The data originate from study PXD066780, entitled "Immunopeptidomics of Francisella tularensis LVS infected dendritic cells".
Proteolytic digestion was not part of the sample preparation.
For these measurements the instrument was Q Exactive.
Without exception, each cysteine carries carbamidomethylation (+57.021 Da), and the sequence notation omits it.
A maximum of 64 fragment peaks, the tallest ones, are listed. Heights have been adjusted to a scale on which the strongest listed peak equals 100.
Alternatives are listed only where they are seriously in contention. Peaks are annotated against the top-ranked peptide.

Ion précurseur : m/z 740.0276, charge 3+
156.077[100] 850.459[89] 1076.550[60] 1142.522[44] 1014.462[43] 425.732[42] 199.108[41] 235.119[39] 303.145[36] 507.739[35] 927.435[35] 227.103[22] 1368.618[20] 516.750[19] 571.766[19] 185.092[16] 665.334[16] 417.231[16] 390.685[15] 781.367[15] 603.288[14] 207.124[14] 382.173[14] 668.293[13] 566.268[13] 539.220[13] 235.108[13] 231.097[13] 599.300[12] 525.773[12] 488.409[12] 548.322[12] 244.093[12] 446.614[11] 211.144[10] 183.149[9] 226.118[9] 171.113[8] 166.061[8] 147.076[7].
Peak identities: y1+ +H = 156.077 | y2+ +F = 303.145 | y7+ = 850.459 | y7++ = 425.732 | y9+ +PE = 1076.550 | b5+ = 566.268 | b6+ +V = 665.334 | b7++ +D = 390.685 | b8+ +F = 927.435 | b9+ +S = 1014.462 | b9++ = 507.739 | b10+ +Q = 1142.522 | b10++ = 571.766 | b12+ +PE = 1368.618 | b7-NH3++ = 382.173 | internal PE-CO = 199.108 | internal PH-CO = 207.124 | internal QP = 226.118 | internal PE = 227.103 | internal FS = 235.108 | internal PH = 235.119 | internal QD = 244.093 | internal PHTVL = 548.322
Candidate peptides: {"KGQDHVDFSQPEPHTVLFH": 0.99}
Formula: C100H144N28O30
Mass error: +0.3 ppm
Explained intensity: 78%
Bond coverage: 9 of 18
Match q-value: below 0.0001
From protein: Semaphorin-7A (Sema7a, Q9QUR8)
Protein positions: 59-77
Observed mass: 2217.061 Da
Order taken from the database: K1-H5, P11-E12, P13-L17